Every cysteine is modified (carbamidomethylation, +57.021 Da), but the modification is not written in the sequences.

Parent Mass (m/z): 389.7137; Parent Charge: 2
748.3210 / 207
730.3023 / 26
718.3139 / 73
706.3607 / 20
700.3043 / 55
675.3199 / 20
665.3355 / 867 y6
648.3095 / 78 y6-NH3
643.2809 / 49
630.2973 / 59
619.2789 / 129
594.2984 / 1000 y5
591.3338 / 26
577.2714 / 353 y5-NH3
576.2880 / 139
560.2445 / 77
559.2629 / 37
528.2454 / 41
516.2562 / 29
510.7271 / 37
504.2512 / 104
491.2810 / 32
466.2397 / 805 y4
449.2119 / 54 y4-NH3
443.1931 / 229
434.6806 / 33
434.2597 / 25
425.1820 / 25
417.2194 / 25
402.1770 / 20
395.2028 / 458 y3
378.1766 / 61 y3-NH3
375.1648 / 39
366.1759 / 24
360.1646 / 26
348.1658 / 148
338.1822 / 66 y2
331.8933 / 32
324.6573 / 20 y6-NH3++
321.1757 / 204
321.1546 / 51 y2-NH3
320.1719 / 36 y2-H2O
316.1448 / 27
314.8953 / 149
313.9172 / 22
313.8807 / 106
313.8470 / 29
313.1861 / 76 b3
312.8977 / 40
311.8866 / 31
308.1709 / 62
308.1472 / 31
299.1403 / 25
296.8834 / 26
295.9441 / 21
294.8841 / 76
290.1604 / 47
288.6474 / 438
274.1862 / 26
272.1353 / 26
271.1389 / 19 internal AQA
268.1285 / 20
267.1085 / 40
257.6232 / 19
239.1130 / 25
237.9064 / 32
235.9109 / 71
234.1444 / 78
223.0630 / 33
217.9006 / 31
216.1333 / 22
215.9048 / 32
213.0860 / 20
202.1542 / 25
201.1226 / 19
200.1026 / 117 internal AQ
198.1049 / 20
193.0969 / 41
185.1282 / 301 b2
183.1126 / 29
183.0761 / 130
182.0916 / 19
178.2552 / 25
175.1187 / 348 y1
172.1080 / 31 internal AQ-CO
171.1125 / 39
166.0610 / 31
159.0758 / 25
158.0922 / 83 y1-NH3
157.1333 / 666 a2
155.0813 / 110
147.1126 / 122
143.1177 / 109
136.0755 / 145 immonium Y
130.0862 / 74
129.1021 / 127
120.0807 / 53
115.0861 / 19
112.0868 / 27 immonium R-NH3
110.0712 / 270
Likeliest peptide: LAQAGYR
Probability correct: 99%
Precursor mass error: -0.6 ppm
Matched intensity: 54%
Measured neutral mass: 777.413 Da

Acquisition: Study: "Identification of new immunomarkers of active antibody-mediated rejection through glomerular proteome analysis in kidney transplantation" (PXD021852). The sample originates from Homo sapiens. Experimental condition: material: laser-microdissected glomeruli from FFPE kidney allograft biopsy. Protease for the digest: trypsin. Measured on Orbitrap Fusion Lumos.